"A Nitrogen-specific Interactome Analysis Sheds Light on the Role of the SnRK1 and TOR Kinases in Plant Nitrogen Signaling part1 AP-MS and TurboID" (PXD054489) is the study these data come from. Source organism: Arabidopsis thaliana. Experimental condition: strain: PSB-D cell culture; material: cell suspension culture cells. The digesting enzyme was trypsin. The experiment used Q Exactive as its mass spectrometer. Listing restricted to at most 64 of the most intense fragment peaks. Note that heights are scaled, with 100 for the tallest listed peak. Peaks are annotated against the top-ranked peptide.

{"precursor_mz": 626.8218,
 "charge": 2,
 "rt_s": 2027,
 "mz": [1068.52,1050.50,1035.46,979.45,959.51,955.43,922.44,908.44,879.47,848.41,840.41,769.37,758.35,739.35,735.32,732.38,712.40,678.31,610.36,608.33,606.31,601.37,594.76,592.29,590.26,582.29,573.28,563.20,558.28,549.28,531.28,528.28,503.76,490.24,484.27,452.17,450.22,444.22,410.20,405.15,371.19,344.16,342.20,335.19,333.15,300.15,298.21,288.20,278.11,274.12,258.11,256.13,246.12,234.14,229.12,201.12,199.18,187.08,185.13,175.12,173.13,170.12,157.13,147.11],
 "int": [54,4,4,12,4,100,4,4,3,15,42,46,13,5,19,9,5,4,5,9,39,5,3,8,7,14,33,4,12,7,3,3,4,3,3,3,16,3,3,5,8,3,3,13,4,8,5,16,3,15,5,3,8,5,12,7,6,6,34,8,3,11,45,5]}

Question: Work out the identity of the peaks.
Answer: y1 at 147.11, a2 at 157.13, b2 at 185.13, internal-ID-28 at 201.12, internal-ID at 229.12, y2 at 234.14, b3 at 298.21, internal-IDA at 300.15, y3 at 335.19, internal-LID at 342.20, y4 at 450.22, b5 at 484.27, y5-18 at 531.28, y5 at 549.28, y6 at 606.31, y7 at 769.37, y8 at 840.41, y9 at 955.43, y10-18 at 1050.50, y10 at 1068.52

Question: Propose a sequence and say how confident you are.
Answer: ALIDAYGVDTSK [secure]

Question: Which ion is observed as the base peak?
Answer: The annotation at m/z 955.43 is y9, which stands for the last 9 residues (DAYGVDTSK), charge 1+.